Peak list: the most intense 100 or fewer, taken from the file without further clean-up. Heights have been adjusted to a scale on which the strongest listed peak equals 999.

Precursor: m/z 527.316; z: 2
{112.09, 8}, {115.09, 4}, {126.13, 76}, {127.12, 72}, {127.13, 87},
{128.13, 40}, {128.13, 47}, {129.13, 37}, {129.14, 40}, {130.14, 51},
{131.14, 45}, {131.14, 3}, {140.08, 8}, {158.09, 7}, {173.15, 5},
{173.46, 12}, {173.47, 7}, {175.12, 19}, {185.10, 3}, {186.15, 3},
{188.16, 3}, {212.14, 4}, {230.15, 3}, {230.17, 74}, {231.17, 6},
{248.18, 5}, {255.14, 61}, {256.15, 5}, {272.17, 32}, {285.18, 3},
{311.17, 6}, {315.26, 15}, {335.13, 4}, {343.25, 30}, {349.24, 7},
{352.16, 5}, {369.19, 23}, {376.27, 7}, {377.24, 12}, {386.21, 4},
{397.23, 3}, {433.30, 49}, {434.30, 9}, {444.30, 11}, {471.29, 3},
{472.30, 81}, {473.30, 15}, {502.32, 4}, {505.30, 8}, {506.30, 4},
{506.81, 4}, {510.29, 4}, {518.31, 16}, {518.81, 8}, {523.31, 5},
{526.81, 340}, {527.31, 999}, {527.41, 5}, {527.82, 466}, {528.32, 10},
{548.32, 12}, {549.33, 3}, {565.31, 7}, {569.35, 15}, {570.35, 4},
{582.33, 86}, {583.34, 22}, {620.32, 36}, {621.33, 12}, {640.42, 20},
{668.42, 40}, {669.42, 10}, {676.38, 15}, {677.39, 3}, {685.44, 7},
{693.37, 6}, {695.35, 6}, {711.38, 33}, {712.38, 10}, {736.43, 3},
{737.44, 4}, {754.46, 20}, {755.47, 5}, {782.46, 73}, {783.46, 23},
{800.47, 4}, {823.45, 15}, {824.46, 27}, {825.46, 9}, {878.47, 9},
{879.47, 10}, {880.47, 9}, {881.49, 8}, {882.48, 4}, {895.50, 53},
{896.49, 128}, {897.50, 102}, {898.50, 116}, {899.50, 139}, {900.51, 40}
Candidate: (tmt)-LEPVNPR, probability 99%
PTMs: a TMT 6/10/11-plex tag on the N-terminus
Intensity explained: 68%
Bond coverage: 6 of 6
Protein: WW domain-containing protein (CTHT_0005180, G0RY28)
Neutral mass: 1052.617 Da
Assignments: y1+ +R 175.12; y2+ +P 272.17; y3+ +N 386.21; y5+ +PV 582.33; y6+ +E 711.38; b1+ +(tmt)-L 343.25; b2+ +E 472.30; b3+ +P 569.35; b4+ +V 668.42; b5+ +N 782.46; y1-NH3+ 158.09; y2-NH3+ 255.14; y3-NH3+ 369.19; y5-NH3+ 565.31; y6-H2O+ 693.37; a1+ 315.26; a2+ 444.30; a4+ 640.42; a5+ 754.46; prec-H2O++ 518.31; prec++ 527.31; int(PVN) 311.17; imm(R-NH3) 112.09; tag ion 230.17; tag reporter 126.13; tag reporter 127.12; tag reporter 127.13; tag reporter 128.13; tag reporter 128.13; tag reporter 129.13; tag reporter 129.14; tag reporter 130.14; tag reporter 131.14; tag reporter 131.14; tag ion 13C 231.17; y2-NH3+ 13C 256.15; b2+ 13C 473.30; prec-H2O++ 13C 518.81; prec++ 13C 527.82; prec++ 13C2 528.32; b3+ 13C 570.35; y5+ 13C 583.34; b4+ 13C 669.42; y6+ 13C 712.38; a5+ 13C 755.47; b5+ 13C 783.46

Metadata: The biological material was derived from Thermochaetoides thermophila. Sample conditions: strain: CGMCC 3.17990; material: mycelium; medium: CCM medium; time: 3 days growth; temperature: 30, 50 and 55 °C mixed in one TMT set; fraction: 2. Digestion protease: trypsin. How were the spectra acquired? On Q Exactive Plus, using HCD.